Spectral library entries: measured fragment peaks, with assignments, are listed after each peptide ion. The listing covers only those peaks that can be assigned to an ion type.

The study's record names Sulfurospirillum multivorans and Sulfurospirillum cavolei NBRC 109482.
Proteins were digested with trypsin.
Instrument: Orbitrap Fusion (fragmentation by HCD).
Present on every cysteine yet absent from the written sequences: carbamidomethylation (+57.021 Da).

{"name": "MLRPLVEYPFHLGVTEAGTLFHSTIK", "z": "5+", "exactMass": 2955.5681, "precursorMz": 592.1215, "x": [102.055,104.053,110.071,120.081,129.102,130.086,136.076,147.113,183.149,187.144,201.124,203.103,211.144,215.139,217.138,229.118,231.098,251.150,260.197,285.134,306.188,361.245,366.706,382.187,401.233,420.244,423.248,448.277,473.772,495.273,502.282,537.801,552.294,570.978,571.311,583.376,585.336,611.371,651.362,652.351,652.686,682.444,710.439,730.892,731.394,732.405,777.420,787.432,811.487,839.482,845.489,855.962,868.470,946.539,1002.546,1003.557,1074.594], "intensity": [142,109,503,430,494,275,1000,403,74,73,80,72,78,83,164,79,104,97,112,92,81,102,113,137,161,83,100,234,75,75,166,157,100,75,111,222,343,964,90,103,175,160,452,89,104,500,86,82,114,719,253,120,87,97,122,361,178], "assignment": ["imm. E","imm. M","imm. H","imm. F","y(1)-H2O","y(1)-NH3","imm. Y","y(1)","PL-CO internal","TL-CO internal","VT internal","TE-CO internal","PL internal","TL internal","a(2)","VE internal","TE internal","HL internal","y(2)","FH internal","b(5)++","y(3)","y(6)++","PFH internal","b(3)","b(7)++","y(7)++","y(4)","y(8)++","PFHL internal","y(9)++","y(10)++","PFHLG internal","y(16)+++","y(16)+++ iso1","a(5)","y(5)","b(5)","PFHLGV internal","y(18)+++","y(18)+++ iso1","a(6)","b(6)","y(14)++","y(14)++ iso1","y(6)","b(13)++","y(15)++","a(7)","b(7)","y(7)","y(16)++","b(15)-H2O++","y(8)","b(8)","y(9)","y(10)"]}
Conf.: 99%

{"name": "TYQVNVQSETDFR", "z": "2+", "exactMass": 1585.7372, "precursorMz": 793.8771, "x": [101.071,136.076,175.119,200.139,214.119,228.134,237.123,265.118,292.129,322.187,342.177,393.177,437.215,492.245,538.263,589.262,606.290,652.816,667.305,705.358,754.337,864.385,865.368,882.396,981.465,1078.482,1095.507,1194.576,1305.610,1322.635], "intensity": [117,188,145,138,55,118,690,242,129,541,93,503,50,94,92,64,53,142,85,73,419,127,118,661,386,72,1000,541,68,183], "assignment": ["imm. Q","imm. Y","y(1)","QV-CO internal","VN internal","QV internal","a(2)","b(2)","YQ internal","y(2)","QVN internal","b(3)","y(3)","b(4)","y(4)","b(5)-NH3","b(5)","y(11)-H2O++","y(5)","b(6)","y(6)","y(7)-H2O","y(7)-NH3","y(7)","y(8)","y(9)-NH3","y(9)","y(10)","y(11)-NH3","y(11)"]}
Conf.: 99%

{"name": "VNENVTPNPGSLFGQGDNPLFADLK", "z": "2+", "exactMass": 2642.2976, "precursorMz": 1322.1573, "x": [129.102,130.086,147.113,186.123,199.108,201.123,212.103,214.118,216.098,226.082,242.186,244.093,260.197,313.150,315.166,325.150,334.140,343.161,358.135,366.177,375.224,429.209,439.193,440.177,444.209,446.261,457.204,528.278,539.246,544.278,556.273,566.294,593.329,629.326,639.310,640.292,657.321,706.414,803.466,850.406,851.388,868.417,879.447,888.452,917.510,985.493,994.000,1022.494,1032.535,1036.016,1044.524,1089.558,1217.617,1274.638,1313.651,1369.680,1421.709,1534.790,1621.826,1775.894,1986.992], "intensity": [165,101,254,101,79,104,253,439,67,74,75,358,677,89,250,122,68,413,356,83,383,119,113,337,172,793,893,384,202,115,805,114,645,105,581,399,930,78,922,86,170,262,68,798,537,78,1000,72,95,96,520,564,100,615,72,93,450,166,111,529,350], "assignment": ["y(1)-H2O","y(1)-NH3","y(1)","a(2)","TP internal","VT internal","PN internal","b(2)","NE-CO internal","NE-H2O internal","y(2)-H2O","NE internal","y(2)","TPN internal","a(3)","b(3)-H2O","FAD internal","b(3)","NEN internal","PNPG internal","y(3)","a(4)","b(4)-H2O","b(4)-NH3","ENVT internal","y(4)","b(4)","a(5)","b(5)-NH3","PLFAD internal","b(5)","PNPGSL internal","y(5)","a(6)","b(6)-H2O","b(6)-NH3","b(6)","y(6)","y(7)","b(8)-H2O","b(8)-NH3","b(8)","y(17)-H2O++","y(17)++","y(8)","y(19)-NH3++","y(19)++","b(10)","y(9)","y(20)-NH3++","y(20)++","y(10)","y(11)","y(12)","parent-NH3++","b(13)","y(13)","y(14)","y(15)","y(17)","y(19)"]}
Conf.: 99%